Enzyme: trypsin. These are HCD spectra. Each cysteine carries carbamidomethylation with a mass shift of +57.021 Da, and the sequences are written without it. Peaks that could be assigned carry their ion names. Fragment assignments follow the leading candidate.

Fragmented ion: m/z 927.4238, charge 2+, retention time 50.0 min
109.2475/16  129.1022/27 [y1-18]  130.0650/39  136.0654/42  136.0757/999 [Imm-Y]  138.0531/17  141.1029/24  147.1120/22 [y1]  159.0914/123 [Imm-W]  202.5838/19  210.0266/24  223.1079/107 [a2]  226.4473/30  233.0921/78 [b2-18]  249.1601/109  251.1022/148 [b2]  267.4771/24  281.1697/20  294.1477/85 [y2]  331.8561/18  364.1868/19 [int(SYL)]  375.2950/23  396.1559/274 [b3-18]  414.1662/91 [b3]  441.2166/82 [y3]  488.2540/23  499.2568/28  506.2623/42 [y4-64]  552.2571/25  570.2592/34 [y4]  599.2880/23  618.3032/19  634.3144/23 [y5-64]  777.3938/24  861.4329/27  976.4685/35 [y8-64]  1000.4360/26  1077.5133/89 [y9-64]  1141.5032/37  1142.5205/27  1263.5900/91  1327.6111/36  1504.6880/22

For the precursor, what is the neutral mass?
The value is 1852.833 Da, the product of (m/z − 1.00728) and 2.

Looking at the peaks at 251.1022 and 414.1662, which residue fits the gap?
They sit 163.0640 apart, and that matches tyrosine (Y) (residue mass 163.0633).

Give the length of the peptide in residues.
14 residues long.

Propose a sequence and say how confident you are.
YSYLWTDNLQEFM[+15.9949]K
Confidence in the match: very high
Not ruled out: none